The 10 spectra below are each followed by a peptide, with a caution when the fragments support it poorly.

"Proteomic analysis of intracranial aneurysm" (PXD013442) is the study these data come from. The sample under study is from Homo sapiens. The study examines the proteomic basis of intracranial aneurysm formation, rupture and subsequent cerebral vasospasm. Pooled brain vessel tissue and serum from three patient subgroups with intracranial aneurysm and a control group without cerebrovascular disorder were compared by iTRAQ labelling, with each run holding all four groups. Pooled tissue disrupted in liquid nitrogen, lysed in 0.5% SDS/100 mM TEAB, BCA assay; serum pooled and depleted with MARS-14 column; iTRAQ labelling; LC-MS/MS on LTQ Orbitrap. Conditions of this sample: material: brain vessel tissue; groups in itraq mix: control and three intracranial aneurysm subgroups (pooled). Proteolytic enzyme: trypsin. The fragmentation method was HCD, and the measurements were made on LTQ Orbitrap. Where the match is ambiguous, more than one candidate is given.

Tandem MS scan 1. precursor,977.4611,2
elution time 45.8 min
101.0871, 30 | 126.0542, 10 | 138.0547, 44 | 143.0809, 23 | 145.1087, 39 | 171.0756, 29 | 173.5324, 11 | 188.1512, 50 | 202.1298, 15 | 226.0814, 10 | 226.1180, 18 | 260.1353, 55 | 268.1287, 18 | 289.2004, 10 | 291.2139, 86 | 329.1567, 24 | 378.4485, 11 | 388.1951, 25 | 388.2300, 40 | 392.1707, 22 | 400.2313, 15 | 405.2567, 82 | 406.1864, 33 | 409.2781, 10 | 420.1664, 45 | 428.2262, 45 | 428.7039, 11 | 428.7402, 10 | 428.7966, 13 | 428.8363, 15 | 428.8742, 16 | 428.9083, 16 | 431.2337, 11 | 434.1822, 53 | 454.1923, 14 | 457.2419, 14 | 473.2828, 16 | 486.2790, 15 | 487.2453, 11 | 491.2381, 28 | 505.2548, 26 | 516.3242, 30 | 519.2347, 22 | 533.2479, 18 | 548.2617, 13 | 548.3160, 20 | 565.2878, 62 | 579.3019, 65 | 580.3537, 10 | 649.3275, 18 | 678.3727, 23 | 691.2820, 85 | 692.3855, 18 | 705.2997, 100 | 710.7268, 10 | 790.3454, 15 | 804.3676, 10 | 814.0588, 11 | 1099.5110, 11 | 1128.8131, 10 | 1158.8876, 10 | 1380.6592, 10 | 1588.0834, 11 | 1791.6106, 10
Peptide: (itraq4)-DC(pam)VGDVTENQIC(cam)NK(itraq4)
How sure: fairly high
Share of listed intensity explained: 39% | Bonds covered: 9 of 13 | Source protein: Thrombospondin-1 (THBS1, P07996) | Taxon: Homo sapiens
Explained peaks:
145.1087,tag ion
260.1353,b1
291.2139,y1
388.2300,y2-NH3
405.2567,y2
406.1864,a2
434.1822,b2
505.2548,a3
533.2479,b3
548.2617,y3-NH3
565.2878,y3
678.3727,y4
705.2997,b5
804.3676,b6

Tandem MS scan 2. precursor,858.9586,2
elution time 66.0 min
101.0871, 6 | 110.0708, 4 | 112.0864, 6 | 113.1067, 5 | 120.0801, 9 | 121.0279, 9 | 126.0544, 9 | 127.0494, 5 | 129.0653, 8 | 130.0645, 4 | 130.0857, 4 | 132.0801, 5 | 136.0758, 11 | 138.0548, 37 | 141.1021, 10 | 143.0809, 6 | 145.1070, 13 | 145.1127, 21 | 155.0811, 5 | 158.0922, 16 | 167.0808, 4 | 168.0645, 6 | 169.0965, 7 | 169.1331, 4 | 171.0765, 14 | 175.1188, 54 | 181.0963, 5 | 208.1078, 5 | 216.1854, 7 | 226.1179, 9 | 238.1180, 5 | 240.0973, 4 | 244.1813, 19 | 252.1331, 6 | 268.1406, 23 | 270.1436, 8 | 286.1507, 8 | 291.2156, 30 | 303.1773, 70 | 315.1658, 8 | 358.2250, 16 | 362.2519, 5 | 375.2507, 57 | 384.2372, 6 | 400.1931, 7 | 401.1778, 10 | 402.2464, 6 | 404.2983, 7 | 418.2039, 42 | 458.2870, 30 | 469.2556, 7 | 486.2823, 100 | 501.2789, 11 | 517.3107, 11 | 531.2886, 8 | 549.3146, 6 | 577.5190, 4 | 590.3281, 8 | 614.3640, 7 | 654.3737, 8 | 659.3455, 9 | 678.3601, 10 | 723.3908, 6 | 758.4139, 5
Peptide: (itraq4)-VNQPASFAVQLN(deam)GAR
How sure: high
Share of listed intensity explained: 54% | Bonds covered: 10 of 14 | Source protein: Filamin-C (FLNC, Q14315) | Taxon: Homo sapiens
Explained peaks:
112.0864,imm. R-NH3
120.0801,imm. F
129.0653,int. GA
141.1021,int. PA-CO
158.0922,y1-NH3
169.0965,int. PA
175.1188,y1
216.1854,a1
226.1179,int. QP
244.1813,b1
286.1507,y3-NH3
303.1773,y3
358.2250,b2
400.1931,y4-H2O
401.1778,y4-NH3
418.2039,y4
458.2870,a3
469.2556,b3-NH3
486.2823,b3
531.2886,y5
654.3737,b5
659.3455,y6
723.3908,b6-H2O
758.4139,y7

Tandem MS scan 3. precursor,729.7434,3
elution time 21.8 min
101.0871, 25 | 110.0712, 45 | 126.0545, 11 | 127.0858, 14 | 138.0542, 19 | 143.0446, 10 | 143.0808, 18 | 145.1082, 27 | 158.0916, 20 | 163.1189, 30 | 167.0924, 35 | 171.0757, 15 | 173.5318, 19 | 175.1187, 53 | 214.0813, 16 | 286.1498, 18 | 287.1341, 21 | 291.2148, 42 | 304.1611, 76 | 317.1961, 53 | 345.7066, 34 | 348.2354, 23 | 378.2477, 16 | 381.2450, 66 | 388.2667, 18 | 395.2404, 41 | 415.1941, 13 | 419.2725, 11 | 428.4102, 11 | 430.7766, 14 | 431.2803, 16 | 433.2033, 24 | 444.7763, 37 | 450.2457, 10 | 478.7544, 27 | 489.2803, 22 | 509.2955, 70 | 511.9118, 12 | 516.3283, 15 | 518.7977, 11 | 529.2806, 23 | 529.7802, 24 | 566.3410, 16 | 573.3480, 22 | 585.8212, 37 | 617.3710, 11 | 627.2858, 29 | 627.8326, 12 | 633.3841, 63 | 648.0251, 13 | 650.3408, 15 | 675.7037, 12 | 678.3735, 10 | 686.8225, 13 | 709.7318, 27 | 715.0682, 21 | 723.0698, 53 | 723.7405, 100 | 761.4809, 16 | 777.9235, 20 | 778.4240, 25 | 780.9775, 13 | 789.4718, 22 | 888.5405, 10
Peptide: (itraq4)-TK(itraq4)DGVVEITGK(itraq4)H(cam)EER
How sure: medium
Explained peaks:
110.0712,imm. H
145.1082,tag ion
158.0916,y1-NH3
175.1187,y1
286.1498,y2-H2O
287.1341,y2-NH3
304.1611,y2
317.1961,b3++
345.7066,b4++
395.2404,b5++
415.1941,y3-H2O
433.2033,y3
444.7763,b6++
450.2457,y5++
478.7544,y6++
509.2955,b7++
529.2806,y7++
529.7802,y7++ iso1
585.8212,y8++
627.2858,y4
633.3841,b3
648.0251,y14+++
650.3408,y9++
723.7405,p-H2O+++
761.4809,a5
777.9235,y12++
778.4240,y12++ iso1
780.9775,b11++
789.4718,b5
888.5405,b6

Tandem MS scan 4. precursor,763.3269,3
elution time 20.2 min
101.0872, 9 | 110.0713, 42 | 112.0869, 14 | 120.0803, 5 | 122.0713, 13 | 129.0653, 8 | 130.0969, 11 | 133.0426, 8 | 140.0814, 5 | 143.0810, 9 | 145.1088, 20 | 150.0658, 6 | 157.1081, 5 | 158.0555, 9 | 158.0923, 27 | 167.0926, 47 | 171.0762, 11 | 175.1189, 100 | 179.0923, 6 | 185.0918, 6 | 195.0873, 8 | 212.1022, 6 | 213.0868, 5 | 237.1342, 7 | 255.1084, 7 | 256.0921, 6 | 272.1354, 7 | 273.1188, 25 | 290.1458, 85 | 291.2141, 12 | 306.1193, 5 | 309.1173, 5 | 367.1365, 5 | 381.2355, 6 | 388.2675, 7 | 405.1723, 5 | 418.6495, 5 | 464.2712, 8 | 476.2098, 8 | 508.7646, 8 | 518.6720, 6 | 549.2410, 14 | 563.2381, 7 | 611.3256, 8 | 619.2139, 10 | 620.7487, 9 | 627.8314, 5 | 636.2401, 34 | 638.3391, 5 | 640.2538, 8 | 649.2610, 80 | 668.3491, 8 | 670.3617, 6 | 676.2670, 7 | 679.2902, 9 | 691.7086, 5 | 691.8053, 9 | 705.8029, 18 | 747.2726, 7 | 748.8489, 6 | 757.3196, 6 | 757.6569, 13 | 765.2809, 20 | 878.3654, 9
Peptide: (itraq4)-VHTEC(cam)C(cam)H(cam)GDLLEC(cam)ADDR
How sure: medium
Also possible: (itraq4)-VHTEC(cam)C(cam)HGD(cam)LLEC(cam)ADDR (very low)
Too few site-determining ions to place the modification firmly.
Explained peaks, taking the likeliest candidate:
110.0713,imm. H
112.0869,imm. R-NH3
133.0426,imm. C(cam)
145.1088,tag ion
157.1081,y1-H2O
158.0923,y1-NH3
175.1189,y1
272.1354,y2-H2O
273.1188,y2-NH3
290.1458,y2
367.1365,int. H(cam)GD
381.2355,b2
405.1723,y3
464.2712,b3-H2O
476.2098,y4
563.2381,b7++
611.3256,b4
619.2139,y5-NH3
636.2401,y5
640.2538,b9-H2O++
649.2610,b9++
679.2902,y11++
705.8029,b10++
747.2726,y6-H2O
757.3196,p-H2O+++
757.6569,p-H2O+++ iso1
765.2809,y6
878.3654,y7

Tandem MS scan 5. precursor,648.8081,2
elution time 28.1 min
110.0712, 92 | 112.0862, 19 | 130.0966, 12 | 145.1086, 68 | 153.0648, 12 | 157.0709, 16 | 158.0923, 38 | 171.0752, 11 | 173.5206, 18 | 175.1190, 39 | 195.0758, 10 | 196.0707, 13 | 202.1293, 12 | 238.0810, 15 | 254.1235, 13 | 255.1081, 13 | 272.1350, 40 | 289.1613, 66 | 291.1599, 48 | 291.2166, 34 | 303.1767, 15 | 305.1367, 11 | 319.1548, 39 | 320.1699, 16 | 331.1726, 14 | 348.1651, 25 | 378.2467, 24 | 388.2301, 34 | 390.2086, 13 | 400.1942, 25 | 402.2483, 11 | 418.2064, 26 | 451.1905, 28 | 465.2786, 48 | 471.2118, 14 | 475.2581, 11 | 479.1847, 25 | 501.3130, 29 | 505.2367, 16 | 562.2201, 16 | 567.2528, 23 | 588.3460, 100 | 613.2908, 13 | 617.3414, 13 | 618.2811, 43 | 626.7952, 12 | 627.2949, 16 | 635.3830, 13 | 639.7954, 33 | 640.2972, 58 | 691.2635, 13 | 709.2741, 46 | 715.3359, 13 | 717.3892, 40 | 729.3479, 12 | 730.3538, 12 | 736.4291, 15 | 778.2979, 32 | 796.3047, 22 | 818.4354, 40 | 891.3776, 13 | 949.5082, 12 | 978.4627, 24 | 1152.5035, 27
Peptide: (itraq4)-C(pam)C(cam)TESLVNR
How sure: fairly high
Share of listed intensity explained: 52% | Bonds covered: 8 of 8
Explained peaks:
112.0862,imm. R-NH3
145.1086,tag ion
158.0923,y1-NH3
175.1190,y1
272.1350,y2-NH3
289.1613,y2
291.1599,a1
319.1548,b1
388.2301,y3
451.1905,a2
479.1847,b2
501.3130,y4
562.2201,b3-H2O
588.3460,y5
640.2972,p-NH3++
691.2635,b4-H2O
709.2741,b4
717.3892,y6
778.2979,b5-H2O
796.3047,b5
818.4354,y7
891.3776,b6-H2O
978.4627,y8

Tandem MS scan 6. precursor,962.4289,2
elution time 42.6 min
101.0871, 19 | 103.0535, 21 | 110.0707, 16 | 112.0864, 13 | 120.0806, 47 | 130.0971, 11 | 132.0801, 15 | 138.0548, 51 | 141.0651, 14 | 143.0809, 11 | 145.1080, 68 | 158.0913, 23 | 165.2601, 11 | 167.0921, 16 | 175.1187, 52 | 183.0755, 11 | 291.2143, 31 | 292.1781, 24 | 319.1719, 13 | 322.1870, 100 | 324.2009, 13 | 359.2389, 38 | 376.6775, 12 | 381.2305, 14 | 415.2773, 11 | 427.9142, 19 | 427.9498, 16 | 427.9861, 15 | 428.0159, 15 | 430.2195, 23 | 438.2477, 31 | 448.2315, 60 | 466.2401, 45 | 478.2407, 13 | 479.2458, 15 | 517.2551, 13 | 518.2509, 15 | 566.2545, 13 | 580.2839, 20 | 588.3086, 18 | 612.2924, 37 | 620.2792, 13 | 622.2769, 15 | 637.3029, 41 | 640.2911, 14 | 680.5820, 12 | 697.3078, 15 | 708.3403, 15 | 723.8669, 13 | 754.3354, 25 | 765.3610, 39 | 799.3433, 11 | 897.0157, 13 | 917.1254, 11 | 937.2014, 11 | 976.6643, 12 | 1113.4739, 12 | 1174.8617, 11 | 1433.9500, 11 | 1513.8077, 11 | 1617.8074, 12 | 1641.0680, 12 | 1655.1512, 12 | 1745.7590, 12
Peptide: (itraq4)-FSSC(pam)GGGGGSFGAGGGFGSR
How sure: medium
Explained peaks:
112.0864,imm. R-NH3
120.0806,imm. F
145.1080,tag ion
158.0913,y1-NH3
175.1187,y1
292.1781,b1
319.1719,y3
438.2477,a3
448.2315,b3-H2O
466.2401,b3
580.2839,y6
612.2924,a4
620.2792,y7-NH3
622.2769,b4-H2O
637.3029,y7
640.2911,b4
697.3078,b5
708.3403,y8
754.3354,b6
765.3610,y9

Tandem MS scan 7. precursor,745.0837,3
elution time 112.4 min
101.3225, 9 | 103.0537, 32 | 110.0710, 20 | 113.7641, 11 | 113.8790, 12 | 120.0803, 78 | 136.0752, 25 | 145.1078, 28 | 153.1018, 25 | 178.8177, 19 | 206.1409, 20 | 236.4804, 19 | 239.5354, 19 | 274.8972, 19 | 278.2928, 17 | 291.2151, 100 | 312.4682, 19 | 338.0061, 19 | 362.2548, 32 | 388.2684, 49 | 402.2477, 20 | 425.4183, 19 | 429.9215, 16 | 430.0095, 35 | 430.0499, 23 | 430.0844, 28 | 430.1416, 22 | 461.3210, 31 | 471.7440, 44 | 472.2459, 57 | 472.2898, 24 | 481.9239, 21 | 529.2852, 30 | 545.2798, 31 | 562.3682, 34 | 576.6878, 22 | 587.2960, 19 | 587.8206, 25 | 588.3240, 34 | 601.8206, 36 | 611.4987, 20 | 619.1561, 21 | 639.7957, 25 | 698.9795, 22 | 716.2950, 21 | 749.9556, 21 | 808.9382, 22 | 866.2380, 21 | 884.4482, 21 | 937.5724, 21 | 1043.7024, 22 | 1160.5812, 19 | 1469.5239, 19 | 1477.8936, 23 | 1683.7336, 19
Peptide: (itraq4)-VLDFEH(cam)FLPMLQTVAK(itraq4)
How sure: low
Also possible: (itraq4)-VLDFE(cam)HFLPMLQTVAK(itraq4) (very low)
Too few site-determining ions to place the modification firmly.
Explained peaks, taking the likeliest candidate:
110.0710,imm. H
120.0803,imm. F
145.1078,tag ion
291.2151,y1
362.2548,y2
461.3210,y3
471.7440,b6++
472.2898,b3
545.2798,b7++
562.3682,y4
601.8206,b8++

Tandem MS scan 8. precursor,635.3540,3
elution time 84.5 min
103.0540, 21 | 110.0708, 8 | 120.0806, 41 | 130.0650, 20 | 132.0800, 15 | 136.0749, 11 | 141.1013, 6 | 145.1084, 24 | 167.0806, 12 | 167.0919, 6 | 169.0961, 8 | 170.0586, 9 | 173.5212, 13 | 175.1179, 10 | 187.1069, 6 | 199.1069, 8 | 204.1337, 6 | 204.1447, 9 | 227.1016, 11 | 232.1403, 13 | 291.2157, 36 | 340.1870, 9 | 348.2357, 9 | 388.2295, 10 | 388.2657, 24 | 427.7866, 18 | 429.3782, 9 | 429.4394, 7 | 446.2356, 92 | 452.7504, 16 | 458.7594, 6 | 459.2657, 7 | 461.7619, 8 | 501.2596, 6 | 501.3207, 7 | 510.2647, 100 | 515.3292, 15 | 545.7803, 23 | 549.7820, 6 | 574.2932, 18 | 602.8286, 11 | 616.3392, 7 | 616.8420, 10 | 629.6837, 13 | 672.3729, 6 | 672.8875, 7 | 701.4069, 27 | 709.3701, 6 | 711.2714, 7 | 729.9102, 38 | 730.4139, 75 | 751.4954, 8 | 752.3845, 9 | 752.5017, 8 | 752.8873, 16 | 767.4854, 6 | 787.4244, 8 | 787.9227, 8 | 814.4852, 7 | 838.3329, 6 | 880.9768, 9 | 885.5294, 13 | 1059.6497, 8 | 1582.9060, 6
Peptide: (itraq4)-SVN(deam)GK(itraq4)EDAIWNLLR
How sure: high
Share of listed intensity explained: 45% | Bonds covered: 11 of 13 | Source protein: Lactotransferrin (LTF, P02788) | Taxon: Homo sapiens
Explained peaks:
145.1084,tag ion
175.1179,y1
204.1447,a1
232.1403,b1
388.2295,b5++
446.2356,b3
452.7504,b6++
459.2657,int. GK(itraq4)E
501.2596,b7-H2O++
510.2647,b7++
515.3292,y4
545.7803,b8++
574.2932,int. N(deam)GK(itraq4)E
701.4069,y5
729.9102,y11++
752.3845,b11++
787.4244,y12++
787.9227,y12++ iso1
814.4852,y6
885.5294,y7

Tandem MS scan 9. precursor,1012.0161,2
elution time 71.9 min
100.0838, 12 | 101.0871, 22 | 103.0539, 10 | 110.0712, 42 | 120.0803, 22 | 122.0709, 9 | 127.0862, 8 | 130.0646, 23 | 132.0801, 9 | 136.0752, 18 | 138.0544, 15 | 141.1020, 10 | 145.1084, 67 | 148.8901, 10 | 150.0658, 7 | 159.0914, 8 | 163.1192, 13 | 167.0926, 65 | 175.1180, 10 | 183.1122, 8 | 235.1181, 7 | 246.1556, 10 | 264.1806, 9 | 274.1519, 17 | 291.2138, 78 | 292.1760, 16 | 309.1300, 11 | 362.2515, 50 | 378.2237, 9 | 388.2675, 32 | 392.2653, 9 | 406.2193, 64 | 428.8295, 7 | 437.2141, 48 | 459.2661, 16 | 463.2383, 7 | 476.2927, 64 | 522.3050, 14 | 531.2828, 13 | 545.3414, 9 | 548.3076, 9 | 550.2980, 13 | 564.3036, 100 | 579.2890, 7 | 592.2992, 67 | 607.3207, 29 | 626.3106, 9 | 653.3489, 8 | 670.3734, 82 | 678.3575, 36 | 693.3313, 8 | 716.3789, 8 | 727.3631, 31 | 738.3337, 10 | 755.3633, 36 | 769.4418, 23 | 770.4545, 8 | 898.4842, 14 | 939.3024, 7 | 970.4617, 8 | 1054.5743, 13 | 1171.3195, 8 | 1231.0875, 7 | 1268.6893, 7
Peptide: (itraq4)-FNWYVDGVEVH(cam)NAK(itraq4)
How sure: medium
Explained peaks:
110.0712,imm. H
120.0803,imm. F
136.0752,imm. Y
145.1084,tag ion
159.0914,imm. W
264.1806,a1
291.2138,y1
292.1760,b1
309.1300,int. H(cam)N
362.2515,y2
378.2237,a2
406.2193,b2
459.2661,y3-NH3
476.2927,y3
564.3036,a3
592.2992,b3
653.3489,y4-NH3
670.3734,y4
727.3631,a4
738.3337,b4-NH3
755.3633,b4
769.4418,y5
898.4842,y6
1054.5743,y8

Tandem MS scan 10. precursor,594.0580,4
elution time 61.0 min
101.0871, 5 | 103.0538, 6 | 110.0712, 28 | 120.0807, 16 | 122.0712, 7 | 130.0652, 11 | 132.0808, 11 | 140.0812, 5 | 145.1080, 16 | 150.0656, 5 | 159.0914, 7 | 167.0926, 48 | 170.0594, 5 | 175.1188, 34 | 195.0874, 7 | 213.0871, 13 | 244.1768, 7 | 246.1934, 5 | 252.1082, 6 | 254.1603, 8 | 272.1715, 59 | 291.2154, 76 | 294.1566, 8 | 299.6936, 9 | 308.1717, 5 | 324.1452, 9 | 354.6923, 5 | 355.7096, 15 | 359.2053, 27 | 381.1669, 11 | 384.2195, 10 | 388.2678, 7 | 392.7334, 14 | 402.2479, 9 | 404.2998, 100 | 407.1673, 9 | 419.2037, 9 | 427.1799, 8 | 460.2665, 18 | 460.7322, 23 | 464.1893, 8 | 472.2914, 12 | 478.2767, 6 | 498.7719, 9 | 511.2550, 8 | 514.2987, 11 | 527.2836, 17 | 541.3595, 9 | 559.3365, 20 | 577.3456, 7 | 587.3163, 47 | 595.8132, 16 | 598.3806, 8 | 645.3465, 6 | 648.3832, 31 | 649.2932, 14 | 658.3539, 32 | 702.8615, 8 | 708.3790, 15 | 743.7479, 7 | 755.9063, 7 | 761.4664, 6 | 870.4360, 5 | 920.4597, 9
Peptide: unassigned